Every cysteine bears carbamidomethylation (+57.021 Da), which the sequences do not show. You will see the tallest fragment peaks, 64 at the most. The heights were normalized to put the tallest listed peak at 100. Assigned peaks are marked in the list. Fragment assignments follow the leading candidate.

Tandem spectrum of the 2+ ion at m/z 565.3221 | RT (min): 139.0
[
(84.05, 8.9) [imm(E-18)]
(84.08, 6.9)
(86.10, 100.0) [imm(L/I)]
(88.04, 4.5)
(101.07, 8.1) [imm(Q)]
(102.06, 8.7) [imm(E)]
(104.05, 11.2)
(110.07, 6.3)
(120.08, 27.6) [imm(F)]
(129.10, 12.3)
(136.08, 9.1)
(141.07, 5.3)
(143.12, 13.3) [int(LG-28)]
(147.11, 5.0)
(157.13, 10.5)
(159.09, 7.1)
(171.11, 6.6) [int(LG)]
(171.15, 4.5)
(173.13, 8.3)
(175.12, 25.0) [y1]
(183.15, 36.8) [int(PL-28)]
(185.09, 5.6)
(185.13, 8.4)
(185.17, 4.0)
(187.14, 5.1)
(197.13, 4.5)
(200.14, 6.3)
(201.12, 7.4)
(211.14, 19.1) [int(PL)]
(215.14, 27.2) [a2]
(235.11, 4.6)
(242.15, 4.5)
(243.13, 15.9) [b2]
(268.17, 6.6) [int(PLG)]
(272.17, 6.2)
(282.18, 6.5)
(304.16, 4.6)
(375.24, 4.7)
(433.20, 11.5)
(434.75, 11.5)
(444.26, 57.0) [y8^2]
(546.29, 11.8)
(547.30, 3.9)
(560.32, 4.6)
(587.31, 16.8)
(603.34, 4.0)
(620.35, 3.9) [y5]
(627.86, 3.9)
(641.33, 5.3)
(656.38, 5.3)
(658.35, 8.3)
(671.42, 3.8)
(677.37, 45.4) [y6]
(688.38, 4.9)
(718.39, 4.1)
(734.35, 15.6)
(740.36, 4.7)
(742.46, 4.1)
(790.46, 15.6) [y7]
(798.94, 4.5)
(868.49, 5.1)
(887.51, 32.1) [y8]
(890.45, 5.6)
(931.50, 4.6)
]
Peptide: LEPLGFQVAR (very high, 99%)
Elemental formula: C52H84N14O14; Explained intensity: 60%; Backbone bonds with an ion: 5 of 9; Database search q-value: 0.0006; Neutral mass: 1128.630 Da; Order not shown by the fragments: L1-E2, F6-A9

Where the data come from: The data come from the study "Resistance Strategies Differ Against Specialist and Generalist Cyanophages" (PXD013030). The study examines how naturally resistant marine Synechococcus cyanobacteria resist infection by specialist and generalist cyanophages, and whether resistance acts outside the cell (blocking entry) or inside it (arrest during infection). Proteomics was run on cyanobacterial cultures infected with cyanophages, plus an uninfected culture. The sample was digested using trypsin. MS2 spectra: HCD, acquired on Q Exactive.